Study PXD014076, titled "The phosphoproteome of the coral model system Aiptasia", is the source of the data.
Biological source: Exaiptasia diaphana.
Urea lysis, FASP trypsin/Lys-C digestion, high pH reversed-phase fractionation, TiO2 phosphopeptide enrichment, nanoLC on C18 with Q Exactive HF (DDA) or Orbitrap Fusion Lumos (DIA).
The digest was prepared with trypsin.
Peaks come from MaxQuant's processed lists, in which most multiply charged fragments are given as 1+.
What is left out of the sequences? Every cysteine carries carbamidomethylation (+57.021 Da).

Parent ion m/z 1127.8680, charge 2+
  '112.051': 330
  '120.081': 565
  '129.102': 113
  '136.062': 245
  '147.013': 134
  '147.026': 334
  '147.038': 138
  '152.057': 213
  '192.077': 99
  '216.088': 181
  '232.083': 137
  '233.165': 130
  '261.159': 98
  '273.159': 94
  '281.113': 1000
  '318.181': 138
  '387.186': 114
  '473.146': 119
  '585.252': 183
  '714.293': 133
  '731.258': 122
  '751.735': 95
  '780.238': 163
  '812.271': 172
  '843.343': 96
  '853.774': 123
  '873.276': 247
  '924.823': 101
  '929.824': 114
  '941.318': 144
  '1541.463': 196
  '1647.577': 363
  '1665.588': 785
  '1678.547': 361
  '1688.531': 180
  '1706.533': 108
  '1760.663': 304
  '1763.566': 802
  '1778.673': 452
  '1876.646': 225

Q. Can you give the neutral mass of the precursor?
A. Result 2253.721 Da; calc: (m/z − 1.00728) × 2.

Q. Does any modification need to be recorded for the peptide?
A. Affirmative: phosphorylation on S4, phosphorylation on S8 and oxidation on M12.

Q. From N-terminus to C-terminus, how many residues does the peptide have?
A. 18 residues.

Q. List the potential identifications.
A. KEES[Phospho]EEES[Phospho]DDDM[Oxidation]GFGLFD, confident

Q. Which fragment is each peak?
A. y2 281.113 | b3 387.186 | b6 812.271 | b7 941.318 | b5-H3PO4 585.252 | b6-H3PO4 714.293 | b7-H3PO4 843.343 | b12-H3PO4^2 751.735 | b13-H3PO4^2 780.238 | b14-H3PO4 1706.533 | b14-H3PO4^2 853.774 | b15-H3PO4 1763.566 | b16-H3PO4 1876.646 | internal LF-CO 233.165 | internal LF 261.159 | internal FGL 318.181 | immonium F 120.081